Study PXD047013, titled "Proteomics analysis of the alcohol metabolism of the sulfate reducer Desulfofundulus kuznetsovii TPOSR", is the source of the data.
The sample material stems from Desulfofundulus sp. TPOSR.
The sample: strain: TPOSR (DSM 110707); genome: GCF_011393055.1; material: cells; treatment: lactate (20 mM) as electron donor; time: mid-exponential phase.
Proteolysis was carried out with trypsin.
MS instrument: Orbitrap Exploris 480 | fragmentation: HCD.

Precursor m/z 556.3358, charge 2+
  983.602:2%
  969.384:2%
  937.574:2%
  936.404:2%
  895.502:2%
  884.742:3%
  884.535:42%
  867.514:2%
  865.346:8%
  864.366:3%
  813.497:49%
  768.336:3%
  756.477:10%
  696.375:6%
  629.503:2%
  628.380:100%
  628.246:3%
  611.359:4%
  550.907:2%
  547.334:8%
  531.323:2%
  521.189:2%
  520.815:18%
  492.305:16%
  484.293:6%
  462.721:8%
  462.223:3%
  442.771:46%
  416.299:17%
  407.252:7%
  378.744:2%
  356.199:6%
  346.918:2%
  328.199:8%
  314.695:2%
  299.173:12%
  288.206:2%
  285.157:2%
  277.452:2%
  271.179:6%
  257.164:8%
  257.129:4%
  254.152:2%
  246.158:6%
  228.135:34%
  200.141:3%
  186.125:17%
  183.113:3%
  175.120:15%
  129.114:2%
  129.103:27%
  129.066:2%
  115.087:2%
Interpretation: AGVAGKPDKLR [high]
Elemental formula: C48H86N16O14
Mass error: +5.5 ppm
Share of listed intensity explained: 81%
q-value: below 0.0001
Source protein: acetate--CoA ligase (SAMN02745219_02301, A0A1M6IEE4)
Protein positions: 480-490
Neutral mass: 1110.657 Da
Order not fixed by the main ion series: none
Peak annotations: {"175.120": "y1", "288.206": "y2", "416.299": "y3", "531.323": "y4", "628.380": "y5", "314.695": "y5²⁺", "756.477": "y6", "378.744": "y6²⁺", "813.497": "y7", "407.252": "y7²⁺", "884.535": "y8", "442.771": "y8²⁺", "983.602": "y9", "492.305": "y9²⁺", "520.815": "y10²⁺", "129.066": "b2", "228.135": "b3", "299.173": "b4", "484.293": "b6", "696.375": "b8", "271.179": "y2-NH3", "611.359": "y5-NH3", "867.514": "y8-NH3", "200.141": "a3", "547.334": "p-H2O²⁺", "186.125": "internal-GK", "257.164": "internal-AGK", "285.157": "internal-GVAG", "129.114": "R immonium"}